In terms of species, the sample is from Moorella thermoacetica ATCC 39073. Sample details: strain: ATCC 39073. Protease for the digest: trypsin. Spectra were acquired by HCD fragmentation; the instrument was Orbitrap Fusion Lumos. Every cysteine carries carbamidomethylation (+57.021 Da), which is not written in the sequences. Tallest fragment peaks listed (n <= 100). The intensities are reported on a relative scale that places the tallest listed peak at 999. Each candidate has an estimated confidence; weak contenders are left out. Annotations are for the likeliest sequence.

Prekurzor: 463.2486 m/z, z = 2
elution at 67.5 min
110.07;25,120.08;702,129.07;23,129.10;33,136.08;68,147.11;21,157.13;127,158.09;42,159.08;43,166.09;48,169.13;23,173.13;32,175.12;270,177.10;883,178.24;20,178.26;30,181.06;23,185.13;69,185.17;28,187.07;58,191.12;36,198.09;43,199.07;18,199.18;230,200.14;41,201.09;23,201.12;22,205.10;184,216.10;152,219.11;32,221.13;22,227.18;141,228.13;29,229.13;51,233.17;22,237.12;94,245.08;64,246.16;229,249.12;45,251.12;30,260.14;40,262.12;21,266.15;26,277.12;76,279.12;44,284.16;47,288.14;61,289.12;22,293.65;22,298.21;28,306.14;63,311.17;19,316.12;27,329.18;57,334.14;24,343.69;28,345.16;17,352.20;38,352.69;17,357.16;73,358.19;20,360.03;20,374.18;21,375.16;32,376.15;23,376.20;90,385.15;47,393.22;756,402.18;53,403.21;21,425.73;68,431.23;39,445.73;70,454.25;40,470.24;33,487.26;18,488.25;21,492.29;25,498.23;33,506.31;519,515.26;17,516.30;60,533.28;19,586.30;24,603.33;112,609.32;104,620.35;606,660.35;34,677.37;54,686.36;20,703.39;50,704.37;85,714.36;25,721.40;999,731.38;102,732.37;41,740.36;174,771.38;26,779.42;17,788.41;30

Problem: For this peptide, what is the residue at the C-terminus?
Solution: Arginine, symbol R.

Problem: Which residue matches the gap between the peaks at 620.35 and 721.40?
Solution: Subtraction gives 101.05, which matches the residue mass of threonine (T) (101.05).

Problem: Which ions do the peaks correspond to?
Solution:
175.12 → y1+
246.16 → y2+
393.22 → y3+
506.31 → y4+
620.35 → y5+
721.40 → y6+
205.10 → b2+
306.14 → b3+
533.28 → b5+
158.09 → y1-NH3+
229.13 → y2-NH3+
376.20 → y3-NH3+
603.33 → y5-NH3+
703.39 → y6-H2O+
704.37 → y6-NH3+
352.20 → y6-H2O++
352.69 → y6-NH3++
425.73 → y7-H2O++
288.14 → b3-H2O+
402.18 → b4-H2O+
515.26 → b5-H2O+
177.10 → a2+
454.25 → prec-H2O++
191.12 → int. FA-CO
198.09 → int. TN-H2O
200.14 → int. NI-CO
216.10 → int. TN
219.11 → int. FA
221.13 → int. FT-CO
228.13 → int. NI
249.12 → int. FT
311.17 → int. TNI-H2O
329.18 → int. TNI
120.08 → imm. F

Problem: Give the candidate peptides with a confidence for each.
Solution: GFTNIFAR, 99%

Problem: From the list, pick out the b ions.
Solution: b2, b3 and b5.

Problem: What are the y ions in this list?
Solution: y1, y2, y3, y4, y5 and y6.

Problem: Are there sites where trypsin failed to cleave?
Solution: None present.